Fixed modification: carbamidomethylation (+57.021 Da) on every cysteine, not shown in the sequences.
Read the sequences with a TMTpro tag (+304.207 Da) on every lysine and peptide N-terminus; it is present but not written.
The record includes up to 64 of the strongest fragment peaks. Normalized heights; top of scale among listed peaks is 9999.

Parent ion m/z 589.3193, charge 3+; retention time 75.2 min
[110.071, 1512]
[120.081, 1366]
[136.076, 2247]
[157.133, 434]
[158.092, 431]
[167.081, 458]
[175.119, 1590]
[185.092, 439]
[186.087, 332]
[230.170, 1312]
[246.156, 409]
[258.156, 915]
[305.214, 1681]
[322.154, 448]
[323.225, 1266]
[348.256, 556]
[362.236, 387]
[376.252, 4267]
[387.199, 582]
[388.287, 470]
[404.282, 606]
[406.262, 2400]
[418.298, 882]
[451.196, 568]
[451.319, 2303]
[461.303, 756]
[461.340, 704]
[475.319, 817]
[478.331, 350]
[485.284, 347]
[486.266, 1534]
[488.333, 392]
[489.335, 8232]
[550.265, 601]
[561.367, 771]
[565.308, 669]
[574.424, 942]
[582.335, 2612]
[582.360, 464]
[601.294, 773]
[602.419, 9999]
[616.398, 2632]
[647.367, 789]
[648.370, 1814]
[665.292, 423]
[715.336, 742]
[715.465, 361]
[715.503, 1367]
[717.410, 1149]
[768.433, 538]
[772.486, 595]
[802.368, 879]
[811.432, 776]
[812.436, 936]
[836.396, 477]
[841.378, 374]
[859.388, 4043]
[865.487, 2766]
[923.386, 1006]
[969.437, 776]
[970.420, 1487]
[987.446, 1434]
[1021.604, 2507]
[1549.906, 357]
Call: ALLIQGSNDVEM(ox)R (confidence 0.99)
Elemental formula: C68[13C]7H129N19[15N]2O25S
Calculated mass: 1764.9365 Da
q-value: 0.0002
From protein: Collagen alpha-1(II) chain (Col2a1, P28481)
Protein positions: 1410-1422
Taxon: Mus musculus
Measured neutral mass: 1764.936 Da
Order taken from the database: G6-N8
Peak assignments: 602.42 = b3; 489.34 = b2; 376.25 = b1; 859.39 = y8-64; 305.21 = intact tag; 175.12 = y1; 486.27 = y4-64; 987.45 = y9-64; 715.50 = b4; 923.39 = y8; 574.42 = a3; 258.16 = y2-64; 802.37 = y7-64; 601.29 = y5-64; 715.34 = y6-64; 461.34 = a2; 550.27 = y4; 387.20 = y3-64; 451.20 = y3; 348.26 = a1; 322.15 = y2; 158.09 = y1-17; 665.29 = y5

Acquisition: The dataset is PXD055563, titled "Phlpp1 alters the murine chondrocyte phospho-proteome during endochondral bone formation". The material is from Mus musculus. The sample: material: chondrocytes; extract: total protein (unenriched); fraction: 07. The enzyme used for digestion was trypsin. Source instrument: Orbitrap Fusion Lumos.